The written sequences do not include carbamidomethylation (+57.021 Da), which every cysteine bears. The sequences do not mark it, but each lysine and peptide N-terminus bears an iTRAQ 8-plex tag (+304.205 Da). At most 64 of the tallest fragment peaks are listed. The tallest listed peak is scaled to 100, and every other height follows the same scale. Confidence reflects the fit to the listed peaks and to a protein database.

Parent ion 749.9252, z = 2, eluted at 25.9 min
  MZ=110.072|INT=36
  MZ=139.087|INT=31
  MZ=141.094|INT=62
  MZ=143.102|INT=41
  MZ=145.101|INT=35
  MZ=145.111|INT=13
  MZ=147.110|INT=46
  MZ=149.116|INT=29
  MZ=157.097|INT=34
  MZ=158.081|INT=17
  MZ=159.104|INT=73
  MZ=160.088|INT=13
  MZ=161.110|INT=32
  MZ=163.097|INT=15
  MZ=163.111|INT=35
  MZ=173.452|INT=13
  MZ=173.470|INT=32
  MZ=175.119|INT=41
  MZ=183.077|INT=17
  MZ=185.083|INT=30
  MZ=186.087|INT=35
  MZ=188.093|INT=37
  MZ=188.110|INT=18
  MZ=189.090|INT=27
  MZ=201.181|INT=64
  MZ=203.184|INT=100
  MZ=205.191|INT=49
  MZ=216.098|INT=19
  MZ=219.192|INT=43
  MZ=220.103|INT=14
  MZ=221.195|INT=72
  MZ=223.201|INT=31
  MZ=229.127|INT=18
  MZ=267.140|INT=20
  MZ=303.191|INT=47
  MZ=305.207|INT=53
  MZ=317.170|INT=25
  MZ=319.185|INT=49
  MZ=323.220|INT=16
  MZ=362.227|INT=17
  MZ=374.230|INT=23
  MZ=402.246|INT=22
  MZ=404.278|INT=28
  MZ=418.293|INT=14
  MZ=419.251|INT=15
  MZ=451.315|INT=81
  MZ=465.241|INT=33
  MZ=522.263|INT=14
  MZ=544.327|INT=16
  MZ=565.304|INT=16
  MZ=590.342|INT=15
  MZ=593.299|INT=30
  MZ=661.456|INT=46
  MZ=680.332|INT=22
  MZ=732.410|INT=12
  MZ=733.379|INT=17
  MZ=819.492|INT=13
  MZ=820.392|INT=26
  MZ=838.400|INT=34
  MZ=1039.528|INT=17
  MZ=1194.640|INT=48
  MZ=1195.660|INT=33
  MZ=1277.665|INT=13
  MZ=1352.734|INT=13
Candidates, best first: {"CGASASPLK": 0.98}
Modified residues: only the fixed ones
Precursor mass error: -5.1 ppm
Intensity explained: 15%
Bond coverage: 6 of 8
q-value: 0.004
What each peak is: 451.315 = y1; 661.456 = y3; 465.241 = b1; 522.263 = b2; 593.299 = b3; 680.332 = b4; 838.400 = b6; 820.392 = b6-H2O; 565.304 = a3

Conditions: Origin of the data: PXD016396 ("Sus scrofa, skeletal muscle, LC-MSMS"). The sample derives from Sus scrofa domesticus. Weaned piglets were fed a control diet (1.31% lysine), a lysine-deficient diet (0.83%), or a lysine-deficient diet followed by rescue with the control level, to test whether satellite cells and the mTORC1 pathway mediate lysine-driven muscle growth. Longissimus dorsi muscle from day 28 was analysed by 8-plex iTRAQ proteomics, with the three diet groups multiplexed in each run. Sample conditions: run type: fraction series; strain: Duroc x Landrace x Large White crossbred; material: longissimus dorsi skeletal muscle; multiplexed diets: control (1.31% lysine), lysine deficiency (0.83% lysine), lysine rescue, pooled reference; fraction: 14. Proteins were cut into peptides with trypsin. Fragmentation: HCD; instrument: Orbitrap Fusion.